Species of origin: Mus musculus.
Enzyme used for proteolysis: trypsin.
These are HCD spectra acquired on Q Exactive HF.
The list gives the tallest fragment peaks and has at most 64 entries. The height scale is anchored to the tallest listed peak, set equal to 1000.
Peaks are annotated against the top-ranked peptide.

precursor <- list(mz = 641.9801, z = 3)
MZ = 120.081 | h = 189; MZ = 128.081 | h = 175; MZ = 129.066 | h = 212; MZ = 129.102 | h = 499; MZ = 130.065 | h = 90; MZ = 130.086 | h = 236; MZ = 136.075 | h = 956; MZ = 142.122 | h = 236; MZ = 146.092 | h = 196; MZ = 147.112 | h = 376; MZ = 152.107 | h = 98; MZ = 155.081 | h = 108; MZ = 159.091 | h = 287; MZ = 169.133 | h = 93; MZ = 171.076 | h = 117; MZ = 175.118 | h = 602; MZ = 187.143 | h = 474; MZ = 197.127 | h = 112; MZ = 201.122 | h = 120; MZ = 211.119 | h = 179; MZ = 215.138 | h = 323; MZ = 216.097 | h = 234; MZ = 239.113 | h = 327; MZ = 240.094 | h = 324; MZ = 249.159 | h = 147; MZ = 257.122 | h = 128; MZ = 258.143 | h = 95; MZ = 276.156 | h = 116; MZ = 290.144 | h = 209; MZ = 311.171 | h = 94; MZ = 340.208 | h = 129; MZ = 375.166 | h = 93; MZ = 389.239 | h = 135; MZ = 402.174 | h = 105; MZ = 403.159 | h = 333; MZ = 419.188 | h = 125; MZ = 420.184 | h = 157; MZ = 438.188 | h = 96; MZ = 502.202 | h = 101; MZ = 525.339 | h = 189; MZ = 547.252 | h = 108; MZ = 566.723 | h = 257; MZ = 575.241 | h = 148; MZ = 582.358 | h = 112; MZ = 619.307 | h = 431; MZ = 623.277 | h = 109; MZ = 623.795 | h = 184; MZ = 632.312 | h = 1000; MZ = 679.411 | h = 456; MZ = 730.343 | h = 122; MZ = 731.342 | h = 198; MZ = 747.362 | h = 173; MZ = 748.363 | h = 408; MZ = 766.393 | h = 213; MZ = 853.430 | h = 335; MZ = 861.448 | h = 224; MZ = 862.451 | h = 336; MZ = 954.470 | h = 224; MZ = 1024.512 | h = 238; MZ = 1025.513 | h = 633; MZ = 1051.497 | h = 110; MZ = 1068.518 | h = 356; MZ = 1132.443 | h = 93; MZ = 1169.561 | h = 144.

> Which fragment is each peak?
129.102 -> y1-H2O; 130.086 -> y1-NH3; 147.112 -> y1; 159.091 -> imm. W; 201.122 -> y2-NH3; 340.208 -> y7++; 438.188 -> b3; 502.202 -> b8++; 525.339 -> y5; 547.252 -> a4; 566.723 -> b9++; 575.241 -> b4; 582.358 -> y6; 679.411 -> y7; 1132.443 -> b9

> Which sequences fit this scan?
HWNHPDSEELPGPPIAK
Posterior probability: 99%
Next best: none

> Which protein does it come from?
Wings apart-like protein homolog (Wapl, Q65Z40), residues 568 to 584.

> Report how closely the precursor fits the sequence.
Theoretical m/z = 641.9831, thus error = -4.7 ppm.